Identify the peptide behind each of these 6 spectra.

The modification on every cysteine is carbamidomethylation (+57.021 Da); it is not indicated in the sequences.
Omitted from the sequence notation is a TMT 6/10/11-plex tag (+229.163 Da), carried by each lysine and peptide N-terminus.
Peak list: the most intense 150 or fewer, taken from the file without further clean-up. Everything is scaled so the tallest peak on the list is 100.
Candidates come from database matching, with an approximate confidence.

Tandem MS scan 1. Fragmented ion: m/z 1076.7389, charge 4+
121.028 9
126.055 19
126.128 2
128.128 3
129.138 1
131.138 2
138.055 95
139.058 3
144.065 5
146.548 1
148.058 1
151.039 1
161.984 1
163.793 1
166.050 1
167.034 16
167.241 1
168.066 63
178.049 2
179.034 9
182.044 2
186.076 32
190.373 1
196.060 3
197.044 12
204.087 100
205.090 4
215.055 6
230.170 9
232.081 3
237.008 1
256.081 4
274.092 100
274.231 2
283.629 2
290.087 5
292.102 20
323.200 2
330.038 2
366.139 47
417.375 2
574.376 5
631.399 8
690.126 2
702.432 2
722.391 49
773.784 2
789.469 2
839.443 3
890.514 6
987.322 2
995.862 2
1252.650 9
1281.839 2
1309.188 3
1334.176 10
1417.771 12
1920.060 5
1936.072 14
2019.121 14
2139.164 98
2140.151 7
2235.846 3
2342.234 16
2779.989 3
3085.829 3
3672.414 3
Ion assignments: y3 +PTK at 574.376, y4 +G at 631.399, y5 +A at 702.432, y6 +S at 789.469, y7 +T at 890.514, b4 at 722.391, HexNAc fragment at 138.055, HexNAc fragment at 144.065, HexNAc-2H2O at 168.066, HexNAc-H2O at 186.076, HexNAc at 204.087, NeuAc-H2O at 274.092, NeuAc at 292.102, HexHexNAc at 366.139, Y3^2 at 1252.650, Y0 at 1936.072, Y1 at 2139.164, Y2 at 2342.234, whole tag at 230.170, reporter at 126.128, reporter at 128.128, reporter at 129.138, reporter at 131.138, HexNAc fragment M+1 at 139.058, HexNAc M+1 at 205.090, Y1 M+1 at 2140.151
Rank 1: YTLDPN[+2366.8253]ITSAGPTK selected as M+1
Est. probability: 0.90
Close rivals: none
Cleavages seen: 6 of 13

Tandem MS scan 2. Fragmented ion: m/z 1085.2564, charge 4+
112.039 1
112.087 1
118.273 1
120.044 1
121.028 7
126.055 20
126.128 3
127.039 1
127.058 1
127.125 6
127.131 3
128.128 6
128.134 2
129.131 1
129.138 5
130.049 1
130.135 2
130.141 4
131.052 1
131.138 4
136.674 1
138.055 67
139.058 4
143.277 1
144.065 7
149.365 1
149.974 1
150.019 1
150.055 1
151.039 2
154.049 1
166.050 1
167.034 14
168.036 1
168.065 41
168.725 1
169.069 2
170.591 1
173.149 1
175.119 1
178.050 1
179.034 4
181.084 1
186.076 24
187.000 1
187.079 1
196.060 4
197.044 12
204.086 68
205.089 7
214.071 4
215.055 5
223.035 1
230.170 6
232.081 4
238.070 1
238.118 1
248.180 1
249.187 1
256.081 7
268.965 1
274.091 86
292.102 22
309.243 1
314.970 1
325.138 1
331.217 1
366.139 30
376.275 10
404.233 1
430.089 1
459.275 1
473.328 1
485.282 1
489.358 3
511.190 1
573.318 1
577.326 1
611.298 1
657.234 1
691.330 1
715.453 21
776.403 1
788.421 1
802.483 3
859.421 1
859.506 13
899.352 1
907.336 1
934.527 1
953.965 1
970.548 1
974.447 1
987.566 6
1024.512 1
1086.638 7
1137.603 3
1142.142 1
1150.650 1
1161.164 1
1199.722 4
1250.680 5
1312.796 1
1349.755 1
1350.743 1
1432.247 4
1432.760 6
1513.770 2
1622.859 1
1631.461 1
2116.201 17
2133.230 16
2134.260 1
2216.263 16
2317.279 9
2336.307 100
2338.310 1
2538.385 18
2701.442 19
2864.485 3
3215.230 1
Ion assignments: y1 +K at 376.275, y2 +L at 489.358, y4 +PE at 715.453, y5 +S at 802.483, y6 +G at 859.506, y7 +Q at 987.566, y9 +LV at 1199.722, y10 +L at 1312.796, b1 +T at 331.217, b3 +QN at 573.318, HexNAc fragment at 138.055, HexNAc fragment at 144.065, HexNAc-2H2O at 168.065, HexNAc-H2O at 186.076, HexNAc at 204.086, NeuAc-H2O at 274.091, NeuAc at 292.102, HexHexNAc at 366.139, HexHexNAcNeuAc at 657.234, Y4^2 at 1432.247, Y0 at 2133.230, Y1 at 2336.307, Y3 at 2701.442, whole tag at 230.170, reporter at 126.128, reporter at 127.125, reporter at 127.131, reporter at 128.128, reporter at 128.134, reporter at 129.131, reporter at 129.138, reporter at 130.135, reporter at 130.141, reporter at 131.138, HexNAc fragment M+1 at 139.058, HexNAc-2H2O M+1 at 169.069, HexNAc-H2O M+1 at 187.079, HexNAc M+1 at 205.089, Y4^2 M+1 at 1432.760
Rank 1: TQN[+2204.7724]FTLLVQGSPELK
Est. probability: 0.90
Close rivals: none
Cleavages seen: 10 of 14

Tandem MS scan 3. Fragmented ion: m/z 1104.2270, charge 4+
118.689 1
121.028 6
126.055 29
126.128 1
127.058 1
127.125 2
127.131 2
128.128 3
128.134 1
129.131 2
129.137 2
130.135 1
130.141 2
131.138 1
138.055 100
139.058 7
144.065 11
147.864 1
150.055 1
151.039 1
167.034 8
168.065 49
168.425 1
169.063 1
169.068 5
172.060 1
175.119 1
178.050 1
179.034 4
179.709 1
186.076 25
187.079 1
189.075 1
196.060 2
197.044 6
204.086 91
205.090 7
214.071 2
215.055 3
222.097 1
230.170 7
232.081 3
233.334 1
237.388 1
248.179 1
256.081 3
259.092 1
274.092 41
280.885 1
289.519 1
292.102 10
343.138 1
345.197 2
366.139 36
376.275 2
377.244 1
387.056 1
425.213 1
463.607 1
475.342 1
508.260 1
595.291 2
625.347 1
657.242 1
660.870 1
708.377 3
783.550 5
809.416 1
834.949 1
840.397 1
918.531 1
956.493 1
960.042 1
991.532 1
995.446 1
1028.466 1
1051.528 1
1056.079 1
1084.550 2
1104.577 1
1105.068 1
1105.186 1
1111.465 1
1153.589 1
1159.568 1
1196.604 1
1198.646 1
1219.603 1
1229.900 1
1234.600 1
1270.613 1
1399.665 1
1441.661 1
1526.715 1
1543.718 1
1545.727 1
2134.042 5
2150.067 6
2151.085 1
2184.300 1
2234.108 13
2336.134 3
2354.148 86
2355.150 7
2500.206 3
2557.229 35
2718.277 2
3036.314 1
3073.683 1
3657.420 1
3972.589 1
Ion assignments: y3 +SYR at 425.213, b1 +D at 345.197, b3 +YS at 595.291, b4 +L at 708.377, b5 +T at 809.416, b6 +F at 956.493, b8 +GA at 1084.550, HexNAc fragment at 138.055, HexNAc fragment at 144.065, HexNAc-2H2O at 168.065, HexNAc-H2O at 186.076, HexNAc at 204.086, NeuAc-H2O at 274.092, NeuAc at 292.102, HexHexNAc at 366.139, Y1 at 2354.148, Y1+Fuc at 2500.206, Y2 at 2557.229, whole tag at 230.170, reporter at 126.128, reporter at 127.125, reporter at 127.131, reporter at 128.128, reporter at 128.134, reporter at 129.131, reporter at 129.137, reporter at 130.135, reporter at 130.141, reporter at 131.138, HexNAc fragment M+1 at 139.058, HexNAc-2H2O M+1 at 169.068, HexNAc-H2O M+1 at 187.079, HexNAc M+1 at 205.090, Y1 M+1 at 2355.150
Rank 1: DYSLTFGAIN[+2262.8143]QTWSYR
Est. probability: 0.90
Close rivals: none
Cleavages seen: 7 of 15

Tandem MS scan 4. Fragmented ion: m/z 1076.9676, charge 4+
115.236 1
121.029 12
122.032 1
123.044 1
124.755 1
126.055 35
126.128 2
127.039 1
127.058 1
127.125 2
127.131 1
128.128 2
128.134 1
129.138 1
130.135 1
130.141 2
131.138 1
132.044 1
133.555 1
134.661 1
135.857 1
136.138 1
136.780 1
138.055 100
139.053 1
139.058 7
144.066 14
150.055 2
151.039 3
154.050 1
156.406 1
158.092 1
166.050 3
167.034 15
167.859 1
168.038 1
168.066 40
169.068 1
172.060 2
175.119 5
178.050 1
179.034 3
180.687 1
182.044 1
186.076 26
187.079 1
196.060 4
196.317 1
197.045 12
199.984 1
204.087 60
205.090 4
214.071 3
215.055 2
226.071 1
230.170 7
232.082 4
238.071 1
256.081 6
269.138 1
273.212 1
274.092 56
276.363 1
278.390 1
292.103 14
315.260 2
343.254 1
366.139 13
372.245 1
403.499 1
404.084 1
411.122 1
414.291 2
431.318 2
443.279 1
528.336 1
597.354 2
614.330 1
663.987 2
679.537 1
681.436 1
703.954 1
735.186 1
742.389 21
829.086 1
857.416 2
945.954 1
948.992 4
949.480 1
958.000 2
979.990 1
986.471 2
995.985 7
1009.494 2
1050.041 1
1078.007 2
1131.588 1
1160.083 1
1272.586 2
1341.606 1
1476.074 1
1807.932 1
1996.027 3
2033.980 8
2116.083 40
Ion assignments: y1 +R at 175.119, y5 at 742.389, y6 +D at 857.416, y10 at 1272.586, b1 +L at 343.254, b2 +A at 414.291, a1 at 315.260, HexNAc fragment at 138.055, HexNAc fragment at 144.066, HexNAc-2H2O at 168.066, HexNAc-H2O at 186.076, HexNAc at 204.087, NeuAc-H2O at 274.092, NeuAc at 292.103, HexHexNAc at 366.139, Y2^2 at 1160.083, Y1 at 2116.083, whole tag at 230.170, reporter at 126.128, reporter at 127.125, reporter at 127.131, reporter at 128.128, reporter at 128.134, reporter at 129.138, reporter at 130.135, reporter at 130.141, reporter at 131.138, HexNAc fragment M+1 at 139.058, HexNAc-2H2O M+1 at 169.068, HexNAc-H2O M+1 at 187.079, HexNAc M+1 at 205.090
Rank 1: LANLTQGEDQYYLR carrying about 2392 Da of N-glycan of unsettled composition
Est. probability: 0.90
Close rivals: none

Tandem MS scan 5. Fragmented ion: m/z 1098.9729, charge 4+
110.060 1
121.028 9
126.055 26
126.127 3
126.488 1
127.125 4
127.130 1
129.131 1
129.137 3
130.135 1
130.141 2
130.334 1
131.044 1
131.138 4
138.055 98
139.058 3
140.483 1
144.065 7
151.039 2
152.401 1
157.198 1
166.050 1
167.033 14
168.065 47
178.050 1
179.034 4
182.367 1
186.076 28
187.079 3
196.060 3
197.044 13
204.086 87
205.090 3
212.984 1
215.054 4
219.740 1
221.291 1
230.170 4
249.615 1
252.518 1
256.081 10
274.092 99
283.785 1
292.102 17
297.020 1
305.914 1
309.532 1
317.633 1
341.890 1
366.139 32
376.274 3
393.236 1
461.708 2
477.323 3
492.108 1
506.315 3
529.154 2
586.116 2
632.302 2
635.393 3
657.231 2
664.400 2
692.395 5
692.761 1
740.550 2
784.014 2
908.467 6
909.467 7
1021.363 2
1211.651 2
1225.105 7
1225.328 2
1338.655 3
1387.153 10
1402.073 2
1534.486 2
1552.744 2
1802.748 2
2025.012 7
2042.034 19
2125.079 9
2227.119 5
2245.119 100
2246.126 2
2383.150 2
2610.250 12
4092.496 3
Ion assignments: y1 +K at 376.274, y2 +T at 477.323, y4 +SA at 635.393, y6 +NC at 909.467, y9^2 +EPQ at 632.302, b1 +Y at 393.236, b2 +L at 506.315, b3 +W at 692.395, b5 +SE at 908.467, a3 at 664.400, HexNAc fragment at 138.055, HexNAc fragment at 144.065, HexNAc-2H2O at 168.065, HexNAc-H2O at 186.076, HexNAc at 204.086, HexHexNAc at 366.139, Y0 at 2042.034, Y1 at 2245.119, Y3 at 2610.250, whole tag at 230.170, reporter at 126.127, reporter at 127.125, reporter at 127.130, reporter at 129.131, reporter at 129.137, reporter at 130.135, reporter at 130.141, reporter at 131.138, HexNAc fragment M+1 at 139.058, HexNAc-H2O M+1 at 187.079, HexNAc M+1 at 205.090, Y1 M+1 at 2246.126
Rank 1: YLWSEPQNCSATK, glycosylated (about 2351 Da of glycan, composition uncertain)
Est. probability: 0.90
Close rivals: none

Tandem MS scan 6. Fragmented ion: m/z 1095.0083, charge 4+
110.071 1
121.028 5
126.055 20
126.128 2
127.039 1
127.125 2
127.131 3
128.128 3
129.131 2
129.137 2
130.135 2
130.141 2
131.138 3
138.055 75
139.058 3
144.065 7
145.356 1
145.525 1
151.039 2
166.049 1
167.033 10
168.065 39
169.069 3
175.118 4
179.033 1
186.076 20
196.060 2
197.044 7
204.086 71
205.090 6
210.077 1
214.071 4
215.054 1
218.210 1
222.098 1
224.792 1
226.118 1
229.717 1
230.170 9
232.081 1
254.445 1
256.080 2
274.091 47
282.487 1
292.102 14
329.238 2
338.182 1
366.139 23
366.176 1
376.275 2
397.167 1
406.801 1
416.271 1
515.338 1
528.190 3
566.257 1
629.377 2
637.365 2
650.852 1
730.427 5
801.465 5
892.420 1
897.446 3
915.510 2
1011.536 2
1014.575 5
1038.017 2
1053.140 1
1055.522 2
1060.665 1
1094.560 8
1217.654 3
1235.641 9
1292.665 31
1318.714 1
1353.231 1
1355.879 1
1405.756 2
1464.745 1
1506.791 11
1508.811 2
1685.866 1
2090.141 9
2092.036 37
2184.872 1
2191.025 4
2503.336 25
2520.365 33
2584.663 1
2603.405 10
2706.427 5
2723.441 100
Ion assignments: y1 +R at 175.118, y2 +Y at 338.182, y5 +VTV at 637.365, y7 +ME at 897.446, y10 +PQL at 1235.641, y11 +G at 1292.665, y12 +L at 1405.756, y13 +T at 1506.791, b1 +V at 329.238, b2 +S at 416.271, b3 +V at 515.338, b4 +N at 629.377, b5 +T at 730.427, b6 +A at 801.465, b7 +N at 915.510, b8 +V at 1014.575, HexNAc fragment at 138.055, HexNAc fragment at 144.065, HexNAc-2H2O at 168.065, HexNAc-H2O at 186.076, HexNAc at 204.086, NeuAc-H2O at 274.091, NeuAc at 292.102, HexHexNAc at 366.139, Hex2HexNAc at 528.190, Y0 at 2520.365, Y1 at 2723.441, int(PQ) at 226.118, whole tag at 230.170, reporter at 126.128, reporter at 127.125, reporter at 127.131, reporter at 128.128, reporter at 129.131, reporter at 129.137, reporter at 130.135, reporter at 130.141, reporter at 131.138, HexNAc fragment M+1 at 139.058, HexNAc-2H2O M+1 at 169.069, HexNAc M+1 at 205.090
Rank 1: VSVNTANVTLGPQLMEVTVYR with an N-glycan of about 1857 Da, composition not settled
Est. probability: 0.90
Close rivals: none

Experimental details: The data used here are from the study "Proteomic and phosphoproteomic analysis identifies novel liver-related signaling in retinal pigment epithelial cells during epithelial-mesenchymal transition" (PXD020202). Species sampled: Homo sapiens. The study examines early signaling and protein abundance changes during epithelial-mesenchymal transition of human induced pluripotent stem cell-derived retinal pigment epithelium monolayers. EMT was induced by enzymatic dissociation or by co-treatment with TGF-beta and TNF-alpha, and the proteome and phosphoproteome were measured at 1 hour and 12 hours. Ten samples were multiplexed with TMT 10-plex. Enzyme: trypsin. What were the spectra measured on? Q Exactive. Fragments with a clear isotope pattern were recalculated as singly charged ions.